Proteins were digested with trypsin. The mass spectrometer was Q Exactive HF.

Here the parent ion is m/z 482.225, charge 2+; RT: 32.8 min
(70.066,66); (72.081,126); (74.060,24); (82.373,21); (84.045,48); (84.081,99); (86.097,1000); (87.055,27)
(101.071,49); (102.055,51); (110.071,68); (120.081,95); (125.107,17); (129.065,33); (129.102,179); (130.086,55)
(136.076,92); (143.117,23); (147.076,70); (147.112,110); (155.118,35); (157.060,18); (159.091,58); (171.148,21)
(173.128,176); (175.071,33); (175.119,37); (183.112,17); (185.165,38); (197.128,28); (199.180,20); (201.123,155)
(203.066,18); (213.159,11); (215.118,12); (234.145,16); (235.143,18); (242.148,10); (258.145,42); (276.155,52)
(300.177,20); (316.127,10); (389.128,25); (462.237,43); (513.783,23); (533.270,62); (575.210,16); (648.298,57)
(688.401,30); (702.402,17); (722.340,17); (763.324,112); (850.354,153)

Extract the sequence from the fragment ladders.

The uncharged mass of the precursor at m/z 482.225 (2+) is 962.435 Da.

For the y series, read from the C-terminus and start from water plus a proton (19.018):
y1 147.112: +128.094 = K
y2 276.155: +129.043 = E
y3 462.237: +186.082 = W
y4 533.270: +71.033 = A
y5 648.298: +115.028 = D
y6 763.324: +115.026 = D
y7 850.354: +87.030 = S
Going from the last y ion to the whole peptide (MH+): 113.09 = L/I

The matched peptide is LSDDAWEK, calculated mass 962.435 Da. The ladders do not distinguish L from I.

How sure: very high, 99%
Explained peaks:
m/z 84.045: immonium E-H2O
m/z 84.081: immonium K-NH3
m/z 86.097: immonium L/I
m/z 102.055: immonium E
m/z 129.102: y(1)-H2O
m/z 130.086: y(1)-NH3
m/z 147.112: y(1)
m/z 159.091: immonium W
m/z 173.128: a(2)
m/z 175.071: int. SD-CO
m/z 183.112: b(2)-H2O
m/z 201.123: b(2)
m/z 203.066: int. SD
m/z 258.145: y(2)-H2O
m/z 276.155: y(2)
m/z 316.127: int. WE
m/z 389.128: int. SDDA
m/z 462.237: y(3)
m/z 533.270: y(4)
m/z 648.298: y(5)
m/z 763.324: y(6)
m/z 850.354: y(7)